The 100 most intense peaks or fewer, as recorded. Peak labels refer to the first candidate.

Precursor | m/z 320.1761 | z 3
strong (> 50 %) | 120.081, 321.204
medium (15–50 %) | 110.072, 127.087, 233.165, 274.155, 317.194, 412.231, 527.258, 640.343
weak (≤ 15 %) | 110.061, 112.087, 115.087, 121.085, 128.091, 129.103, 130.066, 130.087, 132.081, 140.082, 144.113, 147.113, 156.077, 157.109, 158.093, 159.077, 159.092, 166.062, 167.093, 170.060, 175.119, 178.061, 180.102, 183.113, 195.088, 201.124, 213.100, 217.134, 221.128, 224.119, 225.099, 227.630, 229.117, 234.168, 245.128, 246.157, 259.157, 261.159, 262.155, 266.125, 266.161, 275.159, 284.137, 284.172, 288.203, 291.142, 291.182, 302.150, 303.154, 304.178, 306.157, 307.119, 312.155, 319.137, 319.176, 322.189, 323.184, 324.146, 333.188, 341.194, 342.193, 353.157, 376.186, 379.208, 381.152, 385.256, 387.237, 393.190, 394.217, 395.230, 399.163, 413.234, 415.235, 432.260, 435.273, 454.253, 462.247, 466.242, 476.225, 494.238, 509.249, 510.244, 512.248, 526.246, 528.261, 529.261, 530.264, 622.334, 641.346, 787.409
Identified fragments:
* 147.113 = y1
* 284.172 = y2
* 341.194 = y3
* 412.231 = y4
* 527.258 = y5
* 640.343 = y6
* 787.409 = y7
* 432.260 = b3
* 129.103 = y1-18
* 130.087 = y1-17
* 266.161 = y2-18
* 323.184 = y3-18
* 394.217 = y4-18
* 509.249 = y5-18
* 622.334 = y6-18
* 302.150 = b2-17
* 415.235 = b3-17
* 530.264 = b4-17
* 144.113 = a1
* 291.182 = a2
* 266.125 = int. AGH
* 376.186 = int. FLD
* 381.152 = int. DAGH
* 110.072 = immonium H
* 120.081 = immonium F
* 121.085 = immonium F+i
* 303.154 = b2-17+i
* 413.234 = y4+i
* 528.261 = y5+i
* 529.261 = y5+2i
* 641.346 = y6+i
Call: (+43.01)-KFLDAGHK [0.99]
PTMs: carbamylation on the N-terminus
Formula: C43H67N13O12
Intensity explained: 40%
Backbone bonds with an ion: 7 of 7
Source protein: Protein disulfide-isomerase A3 (PDIA3, P30101)
Location: 289-296
Protein's organism: Homo sapiens
Order not fixed by the main ion series: none

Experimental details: Sample organism: Homo sapiens. The digesting enzyme was trypsin. How were the ions fragmented? By HCD.